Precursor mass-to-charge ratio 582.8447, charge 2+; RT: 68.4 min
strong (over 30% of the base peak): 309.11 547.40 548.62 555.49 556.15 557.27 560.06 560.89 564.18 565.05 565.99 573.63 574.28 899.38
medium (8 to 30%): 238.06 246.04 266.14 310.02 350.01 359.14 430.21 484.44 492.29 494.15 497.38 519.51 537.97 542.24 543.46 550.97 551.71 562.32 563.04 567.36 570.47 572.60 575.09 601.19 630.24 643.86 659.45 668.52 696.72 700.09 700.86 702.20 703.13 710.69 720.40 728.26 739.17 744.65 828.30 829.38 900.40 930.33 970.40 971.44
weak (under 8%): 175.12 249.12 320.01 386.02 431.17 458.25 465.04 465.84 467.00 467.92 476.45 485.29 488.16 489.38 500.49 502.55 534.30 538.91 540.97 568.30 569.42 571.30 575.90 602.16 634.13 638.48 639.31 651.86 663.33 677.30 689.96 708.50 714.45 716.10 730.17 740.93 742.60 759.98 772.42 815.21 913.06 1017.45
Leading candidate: [+57.0215]-HAANILTLVR
Assignment confidence: very likely
Not ruled out: nothing close
Elemental formula: C51H89N17O14
Precursor error: -2.3 ppm
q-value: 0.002
Protein match: Metalloendopeptidase (PIBRA_LOCUS10091, A0A9P0XGD6)
Residues: 510-519
Marked peaks:
238.06  a2
309.11  a3
488.16  y4
564.18  b5
573.63  parent-H2O^2
601.19  y5
602.16  y5+i
677.30  b6
714.45  y6
828.30  y7
899.38  y8
900.40  y8+i
970.40  y9
971.44  y9+i

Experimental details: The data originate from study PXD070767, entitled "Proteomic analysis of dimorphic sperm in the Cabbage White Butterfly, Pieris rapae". The sample under study is from Pieris rapae rapae. Recorded for this sample: health: wild-caught adult male. enzyme=trypsin. Instrument: Orbitrap Fusion Lumos; fragmentation: CID. Low-resolution MS/MS; allow 0.5 m/z on fragment masses.